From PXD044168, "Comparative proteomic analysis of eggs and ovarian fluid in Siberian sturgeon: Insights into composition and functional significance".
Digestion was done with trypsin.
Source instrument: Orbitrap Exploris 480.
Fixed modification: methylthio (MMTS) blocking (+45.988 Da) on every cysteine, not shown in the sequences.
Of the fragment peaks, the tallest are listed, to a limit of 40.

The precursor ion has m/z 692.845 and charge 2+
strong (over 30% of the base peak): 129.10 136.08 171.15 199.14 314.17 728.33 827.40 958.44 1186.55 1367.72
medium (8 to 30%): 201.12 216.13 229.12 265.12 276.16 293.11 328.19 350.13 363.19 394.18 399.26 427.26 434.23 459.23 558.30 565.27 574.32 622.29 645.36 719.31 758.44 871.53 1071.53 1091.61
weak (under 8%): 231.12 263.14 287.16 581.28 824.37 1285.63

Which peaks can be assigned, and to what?
171.15,a2+
314.17,b3+
1186.55,y10+
728.33,y6+
199.14,b2+
958.44,y8+
827.40,y7+
136.08,immonium Y
459.23,internal VDLM
565.27,y5+
434.23,y4+
216.13,internal SK
276.16,y2+
363.19,y3+
394.18,internal MVY
427.26,b4+
1071.53,y9+
558.30,b5+
201.12,internal DL-CO
328.19,internal VDL
229.12,internal DL
1285.63,y11+
263.14,internal VY
231.12,internal MV

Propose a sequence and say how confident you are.
VVDLMVYMASKE [0.99]
Probable second peptide in the scan: YEGYLLAGLQEK, charge 2, m/z 692.36; its peaks: b2+ 293.11, b3+ 350.13, y5+ 574.32, y6+ 645.36, y7+ 758.44, y8+ 871.53, y10+ 1091.61